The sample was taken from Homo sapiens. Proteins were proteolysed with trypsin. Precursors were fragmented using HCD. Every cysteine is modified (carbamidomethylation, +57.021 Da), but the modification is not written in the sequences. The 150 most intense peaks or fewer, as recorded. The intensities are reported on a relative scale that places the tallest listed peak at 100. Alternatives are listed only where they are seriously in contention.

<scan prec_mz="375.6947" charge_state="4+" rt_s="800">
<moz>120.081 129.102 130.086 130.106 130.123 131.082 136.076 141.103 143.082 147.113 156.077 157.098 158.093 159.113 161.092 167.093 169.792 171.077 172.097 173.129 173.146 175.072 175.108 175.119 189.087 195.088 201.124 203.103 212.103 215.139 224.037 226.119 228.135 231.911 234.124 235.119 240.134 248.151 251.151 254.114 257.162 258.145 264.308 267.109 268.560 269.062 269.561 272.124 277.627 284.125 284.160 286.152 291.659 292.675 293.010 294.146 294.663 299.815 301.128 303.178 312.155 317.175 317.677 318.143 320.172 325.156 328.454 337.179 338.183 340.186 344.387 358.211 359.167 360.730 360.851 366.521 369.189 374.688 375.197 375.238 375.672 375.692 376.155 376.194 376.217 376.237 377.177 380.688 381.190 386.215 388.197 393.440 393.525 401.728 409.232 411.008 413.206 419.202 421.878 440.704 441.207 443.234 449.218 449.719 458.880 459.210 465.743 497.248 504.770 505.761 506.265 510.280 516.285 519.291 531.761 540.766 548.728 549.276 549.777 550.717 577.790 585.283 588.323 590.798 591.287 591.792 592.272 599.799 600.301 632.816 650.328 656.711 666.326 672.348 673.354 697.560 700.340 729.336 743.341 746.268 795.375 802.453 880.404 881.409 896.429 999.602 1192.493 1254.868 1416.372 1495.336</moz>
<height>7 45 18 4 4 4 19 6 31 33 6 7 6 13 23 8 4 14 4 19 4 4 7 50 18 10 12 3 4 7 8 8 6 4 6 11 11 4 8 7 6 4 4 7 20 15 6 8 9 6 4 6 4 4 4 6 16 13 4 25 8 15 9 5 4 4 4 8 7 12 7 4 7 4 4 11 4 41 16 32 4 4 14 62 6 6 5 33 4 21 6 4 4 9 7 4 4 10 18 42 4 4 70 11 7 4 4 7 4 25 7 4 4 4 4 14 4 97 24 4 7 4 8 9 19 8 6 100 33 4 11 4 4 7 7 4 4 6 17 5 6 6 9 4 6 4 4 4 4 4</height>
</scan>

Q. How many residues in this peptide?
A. 13 residues.

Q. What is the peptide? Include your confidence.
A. ISTTSIHGDREQR
Match confidence: 99%

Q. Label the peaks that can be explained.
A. 158.09 y1-17; 161.09 internal-ST-28; 167.09 internal-HG-28; 171.08 internal-ST-18; 173.13 a2; 175.11 internal-TT-28; 175.12 y1; 189.09 internal-ST; 195.09 internal-HG; 201.12 b2; 203.10 internal-TT; 235.12 y5^3; 251.15 internal-IH; 284.16 b3-18; 286.15 y2-17; 294.66 y4^2; 299.82 y7^3; 303.18 y2; 320.17 internal-SIH-18; 338.18 internal-SIH; 366.52 y9^3; 375.69 precursor^4; 380.69 y6^2; 381.19 y6^2 13C; 440.70 y7-17^2; 441.21 y7-17^2 13C; 449.22 y7^2; 449.72 y7^2 13C; 497.25 y8-17^2; 505.76 y8^2; 506.27 y8^2 13C; 540.77 y9-17^2; 549.28 y9^2; 549.78 y9^2 13C; 588.32 y4; 590.80 y10-18^2; 591.29 y10-17^2; 591.79 y10-17^2 13C; 599.80 y10^2; 600.30 y10^2 13C; 650.33 y11^2; 743.34 y6-17; 880.40 y7-17; 881.41 y7-17 13C

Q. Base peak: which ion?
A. Assignment for m/z 599.799: y10^2, i.e. the last 10 residues (TSIHGDREQR), charge 2+.

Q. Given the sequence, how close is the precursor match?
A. From the calculated m/z, 375.6945, an error of +0.6 ppm follows.

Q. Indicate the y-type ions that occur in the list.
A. y1, y2, y4, y5, y6, y7, y8, y9, y10 and y11.

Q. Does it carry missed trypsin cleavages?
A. Uncut after R10; total 1.